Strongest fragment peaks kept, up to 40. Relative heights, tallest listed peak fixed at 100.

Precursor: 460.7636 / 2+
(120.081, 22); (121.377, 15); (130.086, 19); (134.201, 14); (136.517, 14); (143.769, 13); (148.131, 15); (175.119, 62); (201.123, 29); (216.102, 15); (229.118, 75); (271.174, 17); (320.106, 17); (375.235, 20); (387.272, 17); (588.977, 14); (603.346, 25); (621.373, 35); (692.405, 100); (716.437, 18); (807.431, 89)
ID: LDASFVIR [almost certain]
Modifications: none
Theoretical neutral mass: 919.5127 Da
Share of listed intensity explained: 69%
Bond coverage: 5 of 7
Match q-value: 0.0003
Measured neutral mass: 919.513 Da
Order not shown by the fragments: S4-F5, V6-I7
Peak annotations:
120.081	imm. F
175.119	y1
201.123	a2
229.118	b2
271.174	y2-NH3
387.272	y3
621.373	y5
692.405	y6
807.431	y7

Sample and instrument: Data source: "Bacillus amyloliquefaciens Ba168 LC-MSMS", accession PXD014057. Sample origin: Bacillus amyloliquefaciens. Sample details: strain: Ba168 (CGMCC 6462); material: culture supernatant proteins; medium: inorganic nitrogen medium (glucose, ammonium sulfate); time: 72 h; extract: ammonium sulfate precipitate, tryptic digest. enzyme=trypsin. These spectra were measured on Q Exactive.